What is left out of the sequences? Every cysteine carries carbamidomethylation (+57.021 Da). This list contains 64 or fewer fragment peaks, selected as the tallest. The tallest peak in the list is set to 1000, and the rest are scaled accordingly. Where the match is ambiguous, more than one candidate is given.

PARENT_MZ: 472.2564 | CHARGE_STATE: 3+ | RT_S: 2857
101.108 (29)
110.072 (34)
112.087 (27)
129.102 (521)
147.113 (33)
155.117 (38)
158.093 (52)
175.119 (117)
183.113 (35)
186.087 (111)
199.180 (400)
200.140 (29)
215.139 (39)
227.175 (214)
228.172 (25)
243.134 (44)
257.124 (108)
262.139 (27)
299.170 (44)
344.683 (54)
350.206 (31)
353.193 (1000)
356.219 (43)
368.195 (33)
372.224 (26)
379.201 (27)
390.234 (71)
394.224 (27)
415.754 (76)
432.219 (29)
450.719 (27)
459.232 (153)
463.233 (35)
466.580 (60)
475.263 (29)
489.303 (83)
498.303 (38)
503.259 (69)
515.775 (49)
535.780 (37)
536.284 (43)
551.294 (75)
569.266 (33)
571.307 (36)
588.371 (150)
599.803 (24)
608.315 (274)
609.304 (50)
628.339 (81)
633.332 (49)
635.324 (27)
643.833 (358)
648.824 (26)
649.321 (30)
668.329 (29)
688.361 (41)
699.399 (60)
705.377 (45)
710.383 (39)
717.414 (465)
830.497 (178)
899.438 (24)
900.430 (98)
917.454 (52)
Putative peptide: KANAIPDGPRGYR, 0.99
Modified residues: none | Molecular formula: C61H99N21O18 | Monoisotopic mass: 1413.7477 Da | Precursor mass error: -0.2 ppm | Share of listed intensity explained: 46% | Bond coverage: 6 of 12 | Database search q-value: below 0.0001 | Precursor neutral mass: 1413.747 Da | Stretches of unproven order: N3-A4, P6-D7, G8-Y12
Fragment matches: 101.108: a1, 112.087: R-17 immonium, 158.093: y1-17, 175.119: y1, 183.113: b2-17, 186.087: AN internal, 200.140: b2, 257.124: ANA internal, 299.170: NAI internal, 344.683: y6-17^2, 353.193: y6^2, 368.195: b4-17, 450.719: y8-17^2, 459.232: y8^2, 466.580: prec-17^3, 498.303: b5, 515.775: y9^2, 599.803: y11-17^2, 608.315: y11^2, 635.324: y12-17^2, 643.833: y12^2, 705.377: y6, 710.383: b7, 900.430: y8-17, 917.454: y8
Another precursor seems to contribute: ILEVVKDK [z=2] - 147.113: y1, 227.175: b2, 262.139: y2, 356.219: b3, 390.234: y3, 489.303: y4, 588.371: y5, 717.414: y6, 830.497: y7

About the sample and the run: The study's record names Homo sapiens and Mus musculus. enzyme=trypsin. The mass spectrometer was Q Exactive.